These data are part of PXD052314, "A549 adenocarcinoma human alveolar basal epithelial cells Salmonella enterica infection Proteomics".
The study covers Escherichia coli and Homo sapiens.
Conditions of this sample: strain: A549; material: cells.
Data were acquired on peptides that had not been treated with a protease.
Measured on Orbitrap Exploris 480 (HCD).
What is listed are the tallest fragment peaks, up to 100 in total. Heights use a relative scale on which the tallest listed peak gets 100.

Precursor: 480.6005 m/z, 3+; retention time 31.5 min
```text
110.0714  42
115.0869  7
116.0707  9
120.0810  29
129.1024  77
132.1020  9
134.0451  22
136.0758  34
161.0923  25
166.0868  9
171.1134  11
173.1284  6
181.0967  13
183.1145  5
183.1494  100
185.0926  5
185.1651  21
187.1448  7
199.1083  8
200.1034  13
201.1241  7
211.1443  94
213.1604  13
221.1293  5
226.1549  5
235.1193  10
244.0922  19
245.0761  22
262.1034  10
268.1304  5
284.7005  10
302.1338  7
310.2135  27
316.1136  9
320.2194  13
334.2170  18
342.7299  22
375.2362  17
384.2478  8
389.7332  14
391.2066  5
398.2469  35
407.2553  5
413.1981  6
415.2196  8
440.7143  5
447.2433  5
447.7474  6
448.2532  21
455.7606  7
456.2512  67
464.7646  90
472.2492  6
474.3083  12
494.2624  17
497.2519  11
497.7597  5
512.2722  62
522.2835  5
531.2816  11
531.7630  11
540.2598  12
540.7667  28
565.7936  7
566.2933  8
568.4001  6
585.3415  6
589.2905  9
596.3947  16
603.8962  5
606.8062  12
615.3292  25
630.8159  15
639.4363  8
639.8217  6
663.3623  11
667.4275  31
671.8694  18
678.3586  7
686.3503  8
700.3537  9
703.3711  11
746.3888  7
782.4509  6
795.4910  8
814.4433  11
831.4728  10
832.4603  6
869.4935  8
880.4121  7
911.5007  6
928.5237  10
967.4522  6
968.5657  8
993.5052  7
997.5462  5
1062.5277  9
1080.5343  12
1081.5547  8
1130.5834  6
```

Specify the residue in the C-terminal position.
D (aspartate).

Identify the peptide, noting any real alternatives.
PLVSDPKRTIAQD
Confidence in the match: 0.99
Next best: none

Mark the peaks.
134.0451 y1+
262.1034 y2+
703.3711 y6+
831.4728 y7+
928.5237 y8+
464.7646 y8++
522.2835 y9++
1130.5834 y10+
565.7936 y10++
615.3292 y11++
671.8694 y12++
448.2532 y12+++
211.1443 b2+
310.2135 b3+
512.2722 b5+
244.0922 y2-H2O+
245.0761 y2-NH3+
316.1136 y3-NH3+
686.3503 y6-NH3+
814.4433 y7-NH3+
911.5007 y8-NH3+
455.7606 y8-H2O++
456.2512 y8-NH3++
663.3623 y12-NH3++
494.2624 b5-H2O+
183.1494 a2+
185.1651 int LV-CO
200.1034 int AQ
213.1604 int LV
226.1549 int PK
302.1338 int VSD
415.2196 int LVSD
667.4275 int PKRTIA
566.2933 y10++ isotope